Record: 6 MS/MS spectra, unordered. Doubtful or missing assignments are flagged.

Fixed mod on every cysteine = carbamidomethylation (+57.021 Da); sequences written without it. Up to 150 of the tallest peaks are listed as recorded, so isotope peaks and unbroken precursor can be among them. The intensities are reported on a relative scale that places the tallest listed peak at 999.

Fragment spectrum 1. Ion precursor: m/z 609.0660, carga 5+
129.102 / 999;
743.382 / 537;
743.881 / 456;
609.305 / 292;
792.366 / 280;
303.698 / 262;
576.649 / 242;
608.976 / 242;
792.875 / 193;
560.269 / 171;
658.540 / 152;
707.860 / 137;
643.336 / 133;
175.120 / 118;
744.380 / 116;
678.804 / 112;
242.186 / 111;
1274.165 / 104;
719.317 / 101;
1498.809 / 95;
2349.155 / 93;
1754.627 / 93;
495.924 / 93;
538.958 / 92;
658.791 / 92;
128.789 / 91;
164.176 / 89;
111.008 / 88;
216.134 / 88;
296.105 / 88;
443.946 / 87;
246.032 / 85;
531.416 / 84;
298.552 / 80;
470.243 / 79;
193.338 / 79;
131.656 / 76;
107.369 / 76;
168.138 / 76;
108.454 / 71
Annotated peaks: -
Best candidate: no confident match

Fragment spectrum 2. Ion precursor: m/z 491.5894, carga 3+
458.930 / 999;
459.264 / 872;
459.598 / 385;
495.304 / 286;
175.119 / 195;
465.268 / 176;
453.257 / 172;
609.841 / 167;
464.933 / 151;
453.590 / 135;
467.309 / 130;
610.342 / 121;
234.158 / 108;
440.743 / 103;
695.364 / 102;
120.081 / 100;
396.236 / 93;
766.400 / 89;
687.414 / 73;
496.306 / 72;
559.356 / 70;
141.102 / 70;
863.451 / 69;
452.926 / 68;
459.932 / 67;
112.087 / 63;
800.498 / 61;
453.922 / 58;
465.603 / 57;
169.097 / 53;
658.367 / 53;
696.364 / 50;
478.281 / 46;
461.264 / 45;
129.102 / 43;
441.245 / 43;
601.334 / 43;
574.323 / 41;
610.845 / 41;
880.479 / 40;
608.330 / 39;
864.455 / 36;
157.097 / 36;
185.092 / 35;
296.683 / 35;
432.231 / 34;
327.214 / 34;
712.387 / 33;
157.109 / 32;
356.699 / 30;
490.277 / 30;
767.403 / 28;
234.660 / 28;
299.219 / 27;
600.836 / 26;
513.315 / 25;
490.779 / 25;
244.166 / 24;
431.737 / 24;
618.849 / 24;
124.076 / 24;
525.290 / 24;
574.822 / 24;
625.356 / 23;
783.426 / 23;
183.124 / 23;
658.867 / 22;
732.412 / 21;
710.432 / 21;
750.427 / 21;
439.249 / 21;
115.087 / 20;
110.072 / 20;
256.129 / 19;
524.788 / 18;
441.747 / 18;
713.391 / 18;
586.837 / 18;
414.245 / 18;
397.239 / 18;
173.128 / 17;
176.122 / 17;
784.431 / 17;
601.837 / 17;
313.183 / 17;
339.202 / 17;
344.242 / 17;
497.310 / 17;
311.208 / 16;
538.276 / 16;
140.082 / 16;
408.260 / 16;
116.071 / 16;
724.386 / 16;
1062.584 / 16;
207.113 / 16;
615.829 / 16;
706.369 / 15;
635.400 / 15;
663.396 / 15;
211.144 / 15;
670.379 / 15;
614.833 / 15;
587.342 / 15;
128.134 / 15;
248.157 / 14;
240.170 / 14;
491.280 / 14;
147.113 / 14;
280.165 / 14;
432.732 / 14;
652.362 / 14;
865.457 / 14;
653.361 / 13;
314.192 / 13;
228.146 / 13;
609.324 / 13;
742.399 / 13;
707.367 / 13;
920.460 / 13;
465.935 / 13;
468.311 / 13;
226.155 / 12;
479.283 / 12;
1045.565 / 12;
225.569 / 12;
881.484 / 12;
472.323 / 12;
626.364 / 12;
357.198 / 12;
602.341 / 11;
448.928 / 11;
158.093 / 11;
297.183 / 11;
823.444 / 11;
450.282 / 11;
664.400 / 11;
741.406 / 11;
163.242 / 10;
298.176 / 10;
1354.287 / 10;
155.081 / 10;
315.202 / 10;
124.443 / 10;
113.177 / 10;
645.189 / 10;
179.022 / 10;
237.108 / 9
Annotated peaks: 175.119 [y1 +R], 625.356 [y4 +FFR], 313.183 [y4++], 712.387 [y5 +S], 356.699 [y5++], 783.426 [y6 +A], 880.479 [y7 +P], 440.743 [y7++], 228.146 [b2 +RA], 327.214 [b3 +V], 157.109 [y1-H2O], 158.093 [y1-NH3], 314.192 [y2-NH3], 461.264 [y3-NH3], 608.330 [y4-NH3], 695.364 [y5-NH3], 766.400 [y6-NH3], 863.451 [y7-NH3], 431.737 [y7-H2O++], 432.231 [y7-NH3++], 524.788 [y9-H3PO4++], 574.323 [y10-H3PO4++], 609.841 [y11-H3PO4++], 396.236 [b4-H3PO4], 495.304 [b5-H3PO4], 248.157 [b5-H3PO4++], 296.683 [b6-H3PO4++], 663.396 [b7-H3PO4], 750.427 [b8-H3PO4], 600.836 [b11-H3PO4++], 299.219 [a3], 458.930 [precursor-H3PO4+++], 141.102 [int PA-CO], 169.097 [int PA], 256.129 [int PAS], 538.276 [int SFFR], 706.369 [int PASFFR], 112.087 [Imm-R-NH3], 120.081 [Imm-F], 176.122 [y1 iso1], 297.183 [b6-H3PO4++ iso1], 357.198 [y5++ iso1], 397.239 [b4-H3PO4 iso1], 432.732 [y7-NH3++ iso1], 441.245 [y7++ iso1], 441.747 [y7++ iso2], 459.264 [precursor-H3PO4+++ iso1], 459.598 [precursor-H3PO4+++ iso2], 459.932 [precursor-H3PO4+++ iso3], 496.306 [b5-H3PO4 iso1], 497.310 [b5-H3PO4 iso2], 525.290 [y9-H3PO4++ iso1], 574.822 [y10-H3PO4++ iso1], 609.324 [y4-NH3 iso1], 610.342 [y11-H3PO4++ iso1], 610.845 [y11-H3PO4++ iso2], 626.364 [y4 iso1], 664.400 [b7-H3PO4 iso1], 696.364 [y5-NH3 iso1], 707.367 [int PASFFR iso1], 713.391 [y5 iso1], 767.403 [y6-NH3 iso1], 784.431 [y6 iso1], 864.455 [y7-NH3 iso1], 865.457 [y7-NH3 iso2], 881.484 [y7 iso1]
Best candidate: RAVS[Phospho]VPASFFRR 99%

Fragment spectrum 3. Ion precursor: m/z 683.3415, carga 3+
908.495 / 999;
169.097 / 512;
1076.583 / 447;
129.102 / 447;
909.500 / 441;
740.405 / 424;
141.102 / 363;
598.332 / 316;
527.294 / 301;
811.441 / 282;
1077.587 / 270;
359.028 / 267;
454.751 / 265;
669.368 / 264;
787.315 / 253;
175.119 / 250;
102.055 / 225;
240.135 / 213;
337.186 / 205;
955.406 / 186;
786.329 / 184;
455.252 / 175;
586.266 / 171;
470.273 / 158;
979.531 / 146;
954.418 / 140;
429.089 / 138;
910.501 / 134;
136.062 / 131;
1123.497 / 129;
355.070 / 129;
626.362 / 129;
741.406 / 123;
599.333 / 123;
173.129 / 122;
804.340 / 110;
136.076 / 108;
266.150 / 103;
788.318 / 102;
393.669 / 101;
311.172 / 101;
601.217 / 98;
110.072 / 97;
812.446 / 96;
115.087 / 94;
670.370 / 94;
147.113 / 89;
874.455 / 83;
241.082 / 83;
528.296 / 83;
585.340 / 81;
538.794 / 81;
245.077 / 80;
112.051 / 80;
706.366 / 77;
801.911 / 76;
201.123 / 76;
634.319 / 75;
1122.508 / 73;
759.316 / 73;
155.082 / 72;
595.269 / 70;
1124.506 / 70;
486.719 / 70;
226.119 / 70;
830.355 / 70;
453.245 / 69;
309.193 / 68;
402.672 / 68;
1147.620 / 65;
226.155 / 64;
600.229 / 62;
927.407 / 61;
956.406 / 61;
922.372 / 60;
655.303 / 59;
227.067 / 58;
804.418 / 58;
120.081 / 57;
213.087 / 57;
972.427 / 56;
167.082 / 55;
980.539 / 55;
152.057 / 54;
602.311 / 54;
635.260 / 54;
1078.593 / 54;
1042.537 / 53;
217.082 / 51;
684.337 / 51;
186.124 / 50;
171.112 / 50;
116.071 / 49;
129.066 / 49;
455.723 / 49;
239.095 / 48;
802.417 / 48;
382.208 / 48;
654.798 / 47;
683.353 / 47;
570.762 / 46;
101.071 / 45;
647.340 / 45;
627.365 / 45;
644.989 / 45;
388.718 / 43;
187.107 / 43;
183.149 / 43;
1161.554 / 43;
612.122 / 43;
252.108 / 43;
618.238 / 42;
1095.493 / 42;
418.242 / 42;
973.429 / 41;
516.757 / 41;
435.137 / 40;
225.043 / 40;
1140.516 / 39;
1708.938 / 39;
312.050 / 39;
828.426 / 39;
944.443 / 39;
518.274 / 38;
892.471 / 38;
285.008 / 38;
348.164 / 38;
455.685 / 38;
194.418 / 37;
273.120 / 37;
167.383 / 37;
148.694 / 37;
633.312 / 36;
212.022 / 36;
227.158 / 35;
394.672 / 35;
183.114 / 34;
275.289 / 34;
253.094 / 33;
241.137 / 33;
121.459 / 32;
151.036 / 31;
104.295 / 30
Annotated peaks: 175.119 [y1 +R], 470.273 [y4 +PPT], 527.294 [y5 +G], 598.332 [y6 +A], 669.368 [y7 +A], 740.405 [y8 +A], 811.441 [y9 +A], 908.495 [y10 +P], 454.751 [y10++], 979.531 [y11 +A], 1076.583 [y12 +P], 538.794 [y12++], 1147.620 [y13 +A], 804.340 [b7], 402.672 [b7++], 972.427 [b9 +PA], 486.719 [b9++], 1140.516 [b11 +PA], 570.762 [b11++], 453.245 [y4-NH3], 435.137 [b3-NH3], 618.238 [b5-H2O], 706.366 [b7-H3PO4], 786.329 [b7-H2O], 787.315 [b7-NH3], 393.669 [b7-H2O++], 874.455 [b9-H3PO4], 954.418 [b9-H2O], 955.406 [b9-NH3], 1042.537 [b11-H3PO4], 1122.508 [b11-H2O], 1123.497 [b11-NH3], 101.071 [a1], 944.443 [a9], 129.066 [int AG], 141.102 [int PA-CO], 155.082 [int GP], 169.097 [int PA], 226.119 [int AGP], 240.135 [int APA], 266.150 [int PAP], 311.172 [int APAA], 337.186 [int PAPA], 382.208 [int PAAAA], 241.137 [int APA iso1], 455.252 [y10++ iso1], 528.296 [y5 iso1], 599.333 [y6 iso1], 670.370 [y7 iso1], 741.406 [y8 iso1], 788.318 [b7-NH3 iso1], 812.446 [y9 iso1], 909.500 [y10 iso1], 910.501 [y10 iso2], 956.406 [b9-NH3 iso1], 973.429 [b9 iso1], 980.539 [y11 iso1], 1077.587 [y12 iso1], 1078.593 [y12 iso2], 1124.506 [b11-NH3 iso1]
Best candidate: QRS[Phospho]PSPAPAPAPAAAAGPPTR 50%; alternatively QRSPS[Phospho]PAPAPAPAAAAGPPTR 45%

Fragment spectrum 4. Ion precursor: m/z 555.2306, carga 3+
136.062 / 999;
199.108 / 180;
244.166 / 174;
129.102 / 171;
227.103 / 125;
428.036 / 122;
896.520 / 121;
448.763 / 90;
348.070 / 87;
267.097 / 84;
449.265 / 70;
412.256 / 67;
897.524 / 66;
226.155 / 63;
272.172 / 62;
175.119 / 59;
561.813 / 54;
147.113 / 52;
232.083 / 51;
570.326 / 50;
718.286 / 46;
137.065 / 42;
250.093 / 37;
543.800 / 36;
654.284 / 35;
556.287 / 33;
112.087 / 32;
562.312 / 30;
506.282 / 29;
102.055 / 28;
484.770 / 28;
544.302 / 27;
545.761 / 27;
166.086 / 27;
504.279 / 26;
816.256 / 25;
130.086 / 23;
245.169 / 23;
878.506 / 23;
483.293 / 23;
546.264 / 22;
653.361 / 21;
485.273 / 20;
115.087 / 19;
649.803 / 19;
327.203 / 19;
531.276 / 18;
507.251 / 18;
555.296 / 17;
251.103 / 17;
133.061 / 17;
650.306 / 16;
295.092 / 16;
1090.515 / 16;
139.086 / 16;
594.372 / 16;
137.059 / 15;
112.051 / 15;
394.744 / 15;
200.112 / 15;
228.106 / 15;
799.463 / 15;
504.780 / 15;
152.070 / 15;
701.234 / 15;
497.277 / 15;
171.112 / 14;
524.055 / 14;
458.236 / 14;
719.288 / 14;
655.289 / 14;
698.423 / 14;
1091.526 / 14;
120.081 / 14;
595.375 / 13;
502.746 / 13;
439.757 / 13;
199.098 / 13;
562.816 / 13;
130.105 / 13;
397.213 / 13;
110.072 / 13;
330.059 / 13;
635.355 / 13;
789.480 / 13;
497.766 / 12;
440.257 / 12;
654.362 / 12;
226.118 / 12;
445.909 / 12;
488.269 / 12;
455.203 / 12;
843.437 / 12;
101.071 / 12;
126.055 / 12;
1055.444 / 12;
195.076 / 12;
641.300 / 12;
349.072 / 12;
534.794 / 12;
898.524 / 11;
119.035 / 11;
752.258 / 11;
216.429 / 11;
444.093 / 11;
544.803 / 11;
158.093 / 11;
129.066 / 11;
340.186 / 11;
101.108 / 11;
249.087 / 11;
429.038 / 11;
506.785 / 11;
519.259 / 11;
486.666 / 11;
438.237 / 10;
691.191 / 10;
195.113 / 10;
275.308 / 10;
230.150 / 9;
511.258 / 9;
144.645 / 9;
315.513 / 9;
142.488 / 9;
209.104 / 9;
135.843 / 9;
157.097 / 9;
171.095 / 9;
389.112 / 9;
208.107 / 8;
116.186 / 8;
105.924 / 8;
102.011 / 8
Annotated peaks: -
Best candidate: not identified

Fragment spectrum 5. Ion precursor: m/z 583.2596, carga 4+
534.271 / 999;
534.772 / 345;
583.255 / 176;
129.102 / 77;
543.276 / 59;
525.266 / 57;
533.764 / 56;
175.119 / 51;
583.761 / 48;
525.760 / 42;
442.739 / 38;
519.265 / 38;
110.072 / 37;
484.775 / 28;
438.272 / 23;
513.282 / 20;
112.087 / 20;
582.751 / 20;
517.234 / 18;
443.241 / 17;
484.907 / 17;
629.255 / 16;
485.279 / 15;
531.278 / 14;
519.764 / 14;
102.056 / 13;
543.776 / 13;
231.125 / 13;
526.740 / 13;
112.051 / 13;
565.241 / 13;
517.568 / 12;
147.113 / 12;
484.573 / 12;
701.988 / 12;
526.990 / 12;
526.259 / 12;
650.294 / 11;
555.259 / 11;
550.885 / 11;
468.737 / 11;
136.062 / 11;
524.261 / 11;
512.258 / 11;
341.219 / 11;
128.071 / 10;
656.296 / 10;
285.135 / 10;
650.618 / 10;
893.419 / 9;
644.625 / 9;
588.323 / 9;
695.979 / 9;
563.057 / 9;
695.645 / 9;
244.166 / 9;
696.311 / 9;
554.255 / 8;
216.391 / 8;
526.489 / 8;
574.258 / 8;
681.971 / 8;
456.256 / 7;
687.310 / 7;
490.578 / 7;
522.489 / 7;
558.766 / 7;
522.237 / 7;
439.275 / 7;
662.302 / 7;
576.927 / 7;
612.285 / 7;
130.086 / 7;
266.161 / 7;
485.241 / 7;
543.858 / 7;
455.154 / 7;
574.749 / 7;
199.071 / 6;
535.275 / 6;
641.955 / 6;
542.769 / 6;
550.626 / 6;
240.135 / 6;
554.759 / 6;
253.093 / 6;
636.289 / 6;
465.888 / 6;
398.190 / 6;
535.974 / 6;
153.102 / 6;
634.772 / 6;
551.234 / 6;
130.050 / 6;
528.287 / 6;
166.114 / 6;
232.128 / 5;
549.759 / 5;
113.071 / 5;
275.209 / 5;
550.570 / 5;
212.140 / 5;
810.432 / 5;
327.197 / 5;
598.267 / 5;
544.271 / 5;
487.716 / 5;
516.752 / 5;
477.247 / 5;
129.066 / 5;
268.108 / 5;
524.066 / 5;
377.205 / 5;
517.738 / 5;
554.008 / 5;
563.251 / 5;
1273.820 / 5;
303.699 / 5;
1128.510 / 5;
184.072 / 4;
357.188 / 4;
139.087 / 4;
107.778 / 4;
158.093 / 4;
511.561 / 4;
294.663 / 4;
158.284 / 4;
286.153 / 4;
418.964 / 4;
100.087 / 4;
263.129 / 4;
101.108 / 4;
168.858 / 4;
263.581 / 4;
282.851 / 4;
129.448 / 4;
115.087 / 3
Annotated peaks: -
Best candidate: unknown

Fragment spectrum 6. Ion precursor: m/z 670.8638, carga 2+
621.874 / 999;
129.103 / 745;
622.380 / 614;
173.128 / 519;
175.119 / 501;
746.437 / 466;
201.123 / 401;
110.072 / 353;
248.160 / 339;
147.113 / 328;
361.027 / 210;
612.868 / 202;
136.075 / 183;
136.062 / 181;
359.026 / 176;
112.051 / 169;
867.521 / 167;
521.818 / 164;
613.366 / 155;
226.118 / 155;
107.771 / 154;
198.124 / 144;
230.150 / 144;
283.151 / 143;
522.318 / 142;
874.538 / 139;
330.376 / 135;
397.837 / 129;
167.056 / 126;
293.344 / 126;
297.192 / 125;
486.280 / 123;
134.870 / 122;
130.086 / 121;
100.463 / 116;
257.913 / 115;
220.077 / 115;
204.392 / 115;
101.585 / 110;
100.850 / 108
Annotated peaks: 147.113 [y1 +K], 248.160 [y2 +T], 746.437 [y7], 874.538 [y8 +K], 201.123 [b2 +SL], 129.103 [y1-H2O], 130.086 [y1-NH3], 230.150 [y2-H2O], 521.818 [y10-H3PO4++], 867.521 [b9-H3PO4], 173.128 [a2], 621.874 [precursor-H3PO4++], 522.318 [y10-H3PO4++ iso1], 622.380 [precursor-H3PO4++ iso1]
Best candidate: SLVS[Phospho]KGTLVQTK 99%

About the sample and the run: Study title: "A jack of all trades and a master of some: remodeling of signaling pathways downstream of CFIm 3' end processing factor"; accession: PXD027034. organism=Homo sapiens. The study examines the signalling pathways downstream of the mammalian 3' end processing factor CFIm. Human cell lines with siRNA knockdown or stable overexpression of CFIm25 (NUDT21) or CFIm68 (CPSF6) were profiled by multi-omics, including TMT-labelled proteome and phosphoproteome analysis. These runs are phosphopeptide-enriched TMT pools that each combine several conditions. Instrument | Q Exactive HF.